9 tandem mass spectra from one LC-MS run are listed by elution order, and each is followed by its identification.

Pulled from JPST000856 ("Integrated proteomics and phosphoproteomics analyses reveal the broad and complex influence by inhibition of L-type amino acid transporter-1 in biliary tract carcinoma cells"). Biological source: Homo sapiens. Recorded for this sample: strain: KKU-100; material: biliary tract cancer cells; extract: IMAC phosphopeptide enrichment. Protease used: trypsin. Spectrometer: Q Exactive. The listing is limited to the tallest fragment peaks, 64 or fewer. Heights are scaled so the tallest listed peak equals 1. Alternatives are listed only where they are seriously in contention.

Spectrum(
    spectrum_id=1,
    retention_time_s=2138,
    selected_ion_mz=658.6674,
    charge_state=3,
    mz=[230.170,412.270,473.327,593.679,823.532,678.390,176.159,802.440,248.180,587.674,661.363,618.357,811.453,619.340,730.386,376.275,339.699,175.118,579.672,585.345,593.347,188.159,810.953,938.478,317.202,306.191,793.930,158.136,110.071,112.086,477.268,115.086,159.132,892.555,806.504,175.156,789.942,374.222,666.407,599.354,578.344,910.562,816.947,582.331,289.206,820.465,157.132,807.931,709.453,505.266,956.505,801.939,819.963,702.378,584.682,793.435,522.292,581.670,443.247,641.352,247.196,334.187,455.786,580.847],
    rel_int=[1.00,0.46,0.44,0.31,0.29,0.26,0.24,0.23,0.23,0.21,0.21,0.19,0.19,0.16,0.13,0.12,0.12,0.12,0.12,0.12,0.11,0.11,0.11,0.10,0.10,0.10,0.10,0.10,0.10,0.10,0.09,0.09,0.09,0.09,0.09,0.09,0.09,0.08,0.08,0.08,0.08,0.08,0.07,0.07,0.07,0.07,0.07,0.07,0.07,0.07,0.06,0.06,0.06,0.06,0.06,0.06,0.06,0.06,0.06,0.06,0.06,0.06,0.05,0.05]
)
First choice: [+229.1629]-SGMRS[+79.9663]RS[+79.9663]PPRPK[+229.1629] (0.99)
Modifications: a TMT 6/10/11-plex tag on the N-terminus, phosphorylation on S5, phosphorylation on S7 and a TMT 6/10/11-plex tag on K12
Matched intensity: 40%
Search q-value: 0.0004
Observed mass: 1972.980 Da
Ion assignments: 230.170 (tag ion) | 412.270 (y5^2+) | 473.327 (y2) | 823.532 (y5) | 661.363 (b4) | 730.386 (b5-98) | 376.275 (y1) | 317.202 (b1) | 112.086 (imm(R-17)) | 477.268 (a3) | 892.555 (y6-98) | 806.504 (y5-17) | 374.222 (b2) | 289.206 (a1) | 709.453 (y4-17) | 505.266 (b3)

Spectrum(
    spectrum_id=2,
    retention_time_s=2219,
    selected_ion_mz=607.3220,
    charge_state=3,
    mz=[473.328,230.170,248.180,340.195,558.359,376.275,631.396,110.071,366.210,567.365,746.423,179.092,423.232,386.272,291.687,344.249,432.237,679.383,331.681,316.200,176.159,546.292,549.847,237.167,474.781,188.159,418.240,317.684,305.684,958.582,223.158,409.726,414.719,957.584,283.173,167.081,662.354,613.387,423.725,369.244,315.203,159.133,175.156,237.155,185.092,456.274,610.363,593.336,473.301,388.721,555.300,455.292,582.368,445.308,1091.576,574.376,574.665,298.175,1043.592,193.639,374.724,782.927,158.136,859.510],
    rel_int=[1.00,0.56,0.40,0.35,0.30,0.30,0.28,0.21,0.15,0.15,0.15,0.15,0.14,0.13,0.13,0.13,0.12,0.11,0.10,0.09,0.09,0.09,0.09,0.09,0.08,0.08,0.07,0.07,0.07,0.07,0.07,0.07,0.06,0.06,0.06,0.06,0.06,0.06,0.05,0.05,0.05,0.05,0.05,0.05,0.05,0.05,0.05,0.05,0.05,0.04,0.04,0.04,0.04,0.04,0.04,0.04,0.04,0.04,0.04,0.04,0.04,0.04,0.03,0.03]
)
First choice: [+229.1629]-RSHS[+79.9663]PSIDGTPK[+229.1629] (0.99)
Modifications: a TMT 6/10/11-plex tag on the N-terminus, phosphorylation on S4 and a TMT 6/10/11-plex tag on K12
Matched intensity: 59%
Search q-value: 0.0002
Observed mass: 1818.944 Da
Ion assignments: 473.328 (y2) | 230.170 (tag ion) | 340.195 (b4-98^2+) | 376.275 (y1) | 631.396 (y4) | 110.071 (imm(H)) | 746.423 (y5) | 386.272 (b1) | 432.237 (b6-98^2+) | 679.383 (b4-98) | 316.200 (y4^2+) | 546.292 (b8-98^2+) | 237.167 (y2^2+) | 305.684 (b3^2+) | 167.081 (internal PS-18) | 613.387 (y4-18) | 237.155 (b2^2+) | 185.092 (internal PS) | 456.274 (b2-17) | 610.363 (b3) | 593.336 (b3-17) | 473.301 (b2) | 388.721 (b5-98^2+) | 455.292 (b2-18) | 582.368 (a3) | 445.308 (a2) | 1091.576 (b8-98) | 574.376 (y3) | 574.665 (p-98^3+) | 298.175 (internal PSI) | 1043.592 (y8) | 193.639 (b1^2+) | 859.510 (y6)

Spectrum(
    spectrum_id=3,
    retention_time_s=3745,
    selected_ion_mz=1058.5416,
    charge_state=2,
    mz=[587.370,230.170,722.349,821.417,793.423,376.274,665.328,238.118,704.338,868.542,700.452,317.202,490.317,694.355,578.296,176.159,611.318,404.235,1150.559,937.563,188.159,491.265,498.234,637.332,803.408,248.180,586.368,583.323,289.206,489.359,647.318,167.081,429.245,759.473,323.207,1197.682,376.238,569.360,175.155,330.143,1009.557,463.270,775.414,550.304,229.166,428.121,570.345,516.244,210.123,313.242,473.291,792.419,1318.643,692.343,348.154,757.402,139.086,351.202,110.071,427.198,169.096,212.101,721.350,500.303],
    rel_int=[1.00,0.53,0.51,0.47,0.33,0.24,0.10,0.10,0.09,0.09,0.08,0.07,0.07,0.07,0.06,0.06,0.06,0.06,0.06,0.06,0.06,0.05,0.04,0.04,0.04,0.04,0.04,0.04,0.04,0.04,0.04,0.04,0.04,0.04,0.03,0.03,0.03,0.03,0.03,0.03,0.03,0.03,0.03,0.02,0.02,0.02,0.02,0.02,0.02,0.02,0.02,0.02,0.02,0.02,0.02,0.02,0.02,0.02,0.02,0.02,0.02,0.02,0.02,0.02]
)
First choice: [+229.1629]-SSSSSGVPYS[+79.9663]PAIPNK[+229.1629] (0.99)
Modifications: a TMT 6/10/11-plex tag on the N-terminus, phosphorylation on S10 and a TMT 6/10/11-plex tag on K16
Matched intensity: 82%
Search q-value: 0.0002
Observed mass: 2115.069 Da
Ion assignments: 587.370 (y3) | 230.170 (tag ion) | 722.349 (b6) | 821.417 (b7) | 793.423 (a7) | 376.274 (y1) | 665.328 (b5) | 704.338 (b6-18) | 868.542 (y6) | 700.452 (y4) | 317.202 (b1) | 490.317 (y2) | 694.355 (a6) | 578.296 (b4) | 404.235 (b2) | 1150.559 (b10-98) | 937.563 (y7-98) | 491.265 (b3) | 637.332 (a5) | 803.408 (b7-18) | 289.206 (a1) | 647.318 (b5-18) | 1197.682 (y9-98) | 376.238 (a2) | 569.360 (y3-18) | 1009.557 (p-98^2+) | 463.270 (a3) | 550.304 (a4) | 428.121 (internal PYS[+79.9663]) | 570.345 (y3-17) | 473.291 (y2-17) | 1318.643 (b12-98) | 169.096 (internal PA) | 212.101 (internal PN)

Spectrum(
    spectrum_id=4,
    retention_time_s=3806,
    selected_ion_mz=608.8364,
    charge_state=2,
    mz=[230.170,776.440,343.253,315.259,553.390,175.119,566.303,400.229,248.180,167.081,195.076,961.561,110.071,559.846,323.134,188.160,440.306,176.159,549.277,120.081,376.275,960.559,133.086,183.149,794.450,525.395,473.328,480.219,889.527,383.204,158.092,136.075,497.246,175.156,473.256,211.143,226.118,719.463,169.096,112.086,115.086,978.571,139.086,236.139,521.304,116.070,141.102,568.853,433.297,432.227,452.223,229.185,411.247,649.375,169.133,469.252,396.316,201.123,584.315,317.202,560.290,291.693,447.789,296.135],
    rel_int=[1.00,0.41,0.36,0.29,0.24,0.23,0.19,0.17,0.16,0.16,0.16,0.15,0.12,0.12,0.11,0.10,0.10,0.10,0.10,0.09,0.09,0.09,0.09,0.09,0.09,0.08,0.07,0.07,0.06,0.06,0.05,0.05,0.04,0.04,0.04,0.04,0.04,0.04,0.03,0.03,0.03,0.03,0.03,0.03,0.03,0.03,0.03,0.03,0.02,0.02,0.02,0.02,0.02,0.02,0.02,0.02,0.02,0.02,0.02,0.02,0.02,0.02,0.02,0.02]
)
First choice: [+229.1629]-LPIPS[+79.9663]PQR (0.99)
Modifications: a TMT 6/10/11-plex tag on the N-terminus and phosphorylation on S5
Matched intensity: 55%
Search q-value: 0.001
Observed mass: 1215.658 Da
Ion assignments: 230.170 (tag ion) | 776.440 (y7-98) | 343.253 (b1) | 315.259 (a1) | 553.390 (b3) | 175.119 (y1) | 566.303 (y5-98) | 400.229 (y3) | 559.846 (p-98^2+) | 440.306 (b2) | 525.395 (a3) | 383.204 (y3-17) | 158.092 (y1-17) | 719.463 (b5-98) | 112.086 (imm(R-17)) | 469.252 (y4-98)

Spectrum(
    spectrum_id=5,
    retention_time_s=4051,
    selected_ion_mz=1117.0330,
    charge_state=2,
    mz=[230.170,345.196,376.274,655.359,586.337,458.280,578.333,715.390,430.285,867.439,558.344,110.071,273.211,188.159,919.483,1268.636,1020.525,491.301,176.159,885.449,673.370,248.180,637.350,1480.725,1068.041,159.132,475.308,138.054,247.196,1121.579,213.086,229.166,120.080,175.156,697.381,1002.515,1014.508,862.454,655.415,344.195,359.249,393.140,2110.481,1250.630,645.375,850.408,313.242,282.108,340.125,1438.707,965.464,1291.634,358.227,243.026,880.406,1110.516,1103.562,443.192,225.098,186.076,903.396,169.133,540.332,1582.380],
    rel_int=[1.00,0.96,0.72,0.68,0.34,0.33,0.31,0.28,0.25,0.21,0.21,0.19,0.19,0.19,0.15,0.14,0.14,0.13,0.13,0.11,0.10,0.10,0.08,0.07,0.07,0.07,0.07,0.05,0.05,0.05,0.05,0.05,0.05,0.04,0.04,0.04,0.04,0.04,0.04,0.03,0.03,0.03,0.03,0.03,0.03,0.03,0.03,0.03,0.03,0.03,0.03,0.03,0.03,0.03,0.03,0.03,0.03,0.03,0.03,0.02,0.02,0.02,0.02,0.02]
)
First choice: [+229.1629]-DLQS[+79.9663]PDFTTGFHSDK[+229.1629] (0.99)
Modifications: a TMT 6/10/11-plex tag on the N-terminus, phosphorylation on S4 and a TMT 6/10/11-plex tag on K15
Matched intensity: 79%
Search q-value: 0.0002
Observed mass: 2232.051 Da
Ion assignments: 230.170 (tag ion) | 345.196 (b1) | 376.274 (y1) | 655.359 (b4-98) | 586.337 (b3) | 458.280 (b2) | 578.333 (y3) | 715.390 (y4) | 430.285 (a2) | 867.439 (b6-98) | 558.344 (a3) | 110.071 (imm(H)) | 919.483 (y6) | 1268.636 (y9) | 1020.525 (y7) | 491.301 (y2) | 1480.725 (y11) | 1068.041 (p-98^2+) | 1121.579 (y8) | 213.086 (internal PD) | 120.080 (imm(F)) | 697.381 (y4-18) | 1002.515 (y7-18) | 1014.508 (b7-98) | 862.454 (y5) | 359.249 (y1-17) | 1250.630 (y9-18) | 340.125 (internal HSD) | 880.406 (b14-98^2+) | 1103.562 (y8-18) | 225.098 (internal HS)

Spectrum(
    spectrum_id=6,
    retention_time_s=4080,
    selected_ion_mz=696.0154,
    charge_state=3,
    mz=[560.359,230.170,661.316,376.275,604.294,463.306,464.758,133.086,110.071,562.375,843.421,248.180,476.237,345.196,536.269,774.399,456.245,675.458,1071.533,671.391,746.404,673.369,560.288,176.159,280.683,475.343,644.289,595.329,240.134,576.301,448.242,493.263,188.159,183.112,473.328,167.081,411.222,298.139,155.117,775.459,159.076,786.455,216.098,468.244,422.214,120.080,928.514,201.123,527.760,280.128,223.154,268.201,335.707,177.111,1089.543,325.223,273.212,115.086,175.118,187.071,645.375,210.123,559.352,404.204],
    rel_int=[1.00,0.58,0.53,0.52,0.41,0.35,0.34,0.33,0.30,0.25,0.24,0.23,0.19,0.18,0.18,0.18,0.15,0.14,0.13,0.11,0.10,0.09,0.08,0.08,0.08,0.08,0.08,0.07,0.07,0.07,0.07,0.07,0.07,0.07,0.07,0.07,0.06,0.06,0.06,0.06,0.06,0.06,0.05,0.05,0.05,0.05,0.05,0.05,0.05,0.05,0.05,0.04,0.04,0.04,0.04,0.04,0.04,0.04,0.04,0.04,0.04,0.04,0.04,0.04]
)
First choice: [+229.1629]-DMQGLS[+79.9663]LDAASQPSK[+229.1629] (0.99)
Modifications: a TMT 6/10/11-plex tag on the N-terminus, phosphorylation on S6 and a TMT 6/10/11-plex tag on K15
Matched intensity: 57%
Observed mass: 2085.024 Da
Ion assignments: 560.359 (y3) | 230.170 (tag ion) | 661.316 (b4) | 376.275 (y1) | 604.294 (b3) | 463.306 (y2) | 843.421 (b6-98) | 476.237 (b2) | 345.196 (b1) | 774.399 (b5) | 1071.533 (b8-98) | 671.391 (y4-17) | 746.404 (a5) | 280.683 (y3^2+) | 644.289 (b4-17) | 576.301 (a3) | 448.242 (a2) | 159.076 (internal AS) | 216.098 (internal SQ) | 223.154 (y2-18^2+) | 335.707 (y4-18^2+) | 187.071 (internal DA)

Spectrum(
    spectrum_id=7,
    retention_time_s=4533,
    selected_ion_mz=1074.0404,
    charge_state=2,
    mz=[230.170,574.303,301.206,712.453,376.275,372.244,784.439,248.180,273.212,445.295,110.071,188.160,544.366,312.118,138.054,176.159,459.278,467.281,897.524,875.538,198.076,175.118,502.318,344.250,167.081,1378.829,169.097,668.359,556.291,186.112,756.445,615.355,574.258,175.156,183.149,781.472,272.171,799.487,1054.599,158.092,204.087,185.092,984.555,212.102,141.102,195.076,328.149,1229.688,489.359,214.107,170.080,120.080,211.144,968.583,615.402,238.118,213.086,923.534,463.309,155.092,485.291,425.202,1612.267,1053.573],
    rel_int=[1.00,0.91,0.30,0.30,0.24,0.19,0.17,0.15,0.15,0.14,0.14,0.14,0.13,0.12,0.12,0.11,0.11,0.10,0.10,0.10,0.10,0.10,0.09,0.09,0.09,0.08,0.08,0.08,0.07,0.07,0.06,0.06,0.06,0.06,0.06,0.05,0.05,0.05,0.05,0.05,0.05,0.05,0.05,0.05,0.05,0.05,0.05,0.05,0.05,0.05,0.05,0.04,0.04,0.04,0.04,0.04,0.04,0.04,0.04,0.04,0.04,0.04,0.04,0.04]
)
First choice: [+229.1629]-AASDPLLSS[+79.9663]VSPAVS[+79.9663]K[+229.1629] (0.90); alternatively [+229.1629]-AASDPLLS[+79.9663]SVSPAVS[+79.9663]K[+229.1629] (0.05)
Too few site-determining ions to place the modification firmly.
Modifications: a TMT 6/10/11-plex tag on the N-terminus, phosphorylation on S9, phosphorylation on S15 and a TMT 6/10/11-plex tag on K16
Matched intensity: 63%
Observed mass: 2146.066 Da
Ion assignments under the best match: 230.170 (tag ion) | 574.303 (b4) | 301.206 (b1) | 712.453 (y5-98) | 376.275 (y1) | 372.244 (b2) | 784.439 (b6) | 273.212 (a1) | 445.295 (y2-98) | 544.366 (y3-98) | 459.278 (b3) | 897.524 (b7) | 344.250 (a2) | 167.081 (internal SP-18) | 169.097 (internal PA) | 556.291 (b4-18) | 756.445 (a6) | 183.149 (internal PL-28) | 799.487 (y6-98) | 185.092 (internal SP) | 984.555 (b8) | 141.102 (internal PA-28) | 211.144 (internal PL) | 615.402 (y4-98) | 213.086 (internal DP) | 1053.573 (b9-98)

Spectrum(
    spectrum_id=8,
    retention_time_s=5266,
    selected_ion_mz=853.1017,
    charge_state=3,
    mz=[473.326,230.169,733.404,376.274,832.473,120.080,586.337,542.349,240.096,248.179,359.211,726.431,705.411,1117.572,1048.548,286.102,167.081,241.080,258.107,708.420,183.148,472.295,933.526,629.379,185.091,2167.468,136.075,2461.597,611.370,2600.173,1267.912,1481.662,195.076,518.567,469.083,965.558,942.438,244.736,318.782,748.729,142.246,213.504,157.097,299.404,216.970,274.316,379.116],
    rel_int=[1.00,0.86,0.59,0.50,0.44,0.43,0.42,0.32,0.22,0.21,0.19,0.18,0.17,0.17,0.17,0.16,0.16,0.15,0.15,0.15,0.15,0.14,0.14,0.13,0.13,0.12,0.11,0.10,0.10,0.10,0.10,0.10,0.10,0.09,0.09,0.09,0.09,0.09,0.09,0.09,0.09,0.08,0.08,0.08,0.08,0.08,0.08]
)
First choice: [+229.1629]-ELNFVTDSVEQELPSS[+79.9663]PK[+229.1629] (0.95)
Modifications: a TMT 6/10/11-plex tag on the N-terminus, phosphorylation on S16 and a TMT 6/10/11-plex tag on K18
Matched intensity: 71%
Observed mass: 2556.283 Da
Ion assignments: 473.326 (y2) | 230.169 (tag ion) | 733.404 (b4) | 376.274 (y1) | 832.473 (b5) | 120.080 (imm(F)) | 586.337 (b3) | 542.349 (y3-98) | 240.096 (internal EQ-18) | 359.211 (b1) | 726.431 (y5-98) | 705.411 (a4) | 1117.572 (b8-18) | 1048.548 (b7) | 167.081 (internal PS-18) | 258.107 (internal EQ) | 472.295 (b2) | 933.526 (b6) | 629.379 (y4-98) | 185.091 (internal PS) | 157.097 (internal PS-28)

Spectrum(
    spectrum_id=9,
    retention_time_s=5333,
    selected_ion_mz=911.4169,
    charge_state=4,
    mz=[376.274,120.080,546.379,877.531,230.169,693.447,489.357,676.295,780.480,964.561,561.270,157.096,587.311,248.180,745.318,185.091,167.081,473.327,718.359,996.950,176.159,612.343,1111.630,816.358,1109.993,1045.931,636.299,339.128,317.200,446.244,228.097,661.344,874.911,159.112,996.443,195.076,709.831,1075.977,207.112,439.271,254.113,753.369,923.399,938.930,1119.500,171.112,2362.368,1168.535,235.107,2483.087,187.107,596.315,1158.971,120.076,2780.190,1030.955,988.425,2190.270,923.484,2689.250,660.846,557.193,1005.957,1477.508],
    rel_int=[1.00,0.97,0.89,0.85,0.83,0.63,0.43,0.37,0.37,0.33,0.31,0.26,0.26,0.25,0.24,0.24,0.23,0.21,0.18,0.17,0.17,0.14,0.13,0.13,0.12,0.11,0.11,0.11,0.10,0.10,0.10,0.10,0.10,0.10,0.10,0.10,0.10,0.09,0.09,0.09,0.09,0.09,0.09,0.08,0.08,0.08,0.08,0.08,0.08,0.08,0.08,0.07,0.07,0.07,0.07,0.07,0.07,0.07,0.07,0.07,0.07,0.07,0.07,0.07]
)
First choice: [+229.1629]-SEDDS[+79.9663]AK[+229.1629]FDS[+79.9663]NEEDSASVFSPSFGLK[+229.1629] (0.85); alternatively [+229.1629]-SEDDS[+79.9663]AK[+229.1629]FDSNEEDS[+79.9663]ASVFSPSFGLK[+229.1629] (0.10); alternatively [+229.1629]-SEDDS[+79.9663]AK[+229.1629]FDSNEEDSAS[+79.9663]VFSPSFGLK[+229.1629] (0.05)
Too few site-determining ions to place the modification firmly.
Modifications: a TMT 6/10/11-plex tag on the N-terminus, phosphorylation on S5, a TMT 6/10/11-plex tag on K7, phosphorylation on S10 and a TMT 6/10/11-plex tag on K26
Matched intensity: 75%
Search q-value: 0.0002
Observed mass: 3641.638 Da
Ion assignments under the best match: 376.274 (y1) | 120.080 (imm(F)) | 546.379 (y3) | 877.531 (y6) | 230.169 (tag ion) | 693.447 (y4) | 489.357 (y2) | 676.295 (b4) | 780.480 (y5) | 964.561 (y7) | 561.270 (b3) | 157.096 (internal SP-28) | 587.311 (b7-98^2+) | 745.318 (b5-98) | 185.091 (internal SP) | 167.081 (internal SP-18) | 718.359 (b9-98^2+) | 1111.630 (y8) | 816.358 (b6-98) | 636.299 (b7^2+) | 317.200 (b1) | 446.244 (b2) | 661.344 (b8-98^2+ isotope) | 159.112 (internal SV-28) | 709.831 (b8^2+) | 207.112 (internal FS-28) | 439.271 (y6^2+) | 923.399 (b12-98^2+) | 171.112 (internal GL) | 235.107 (internal FS) | 187.107 (internal SV) | 660.846 (b8-98^2+)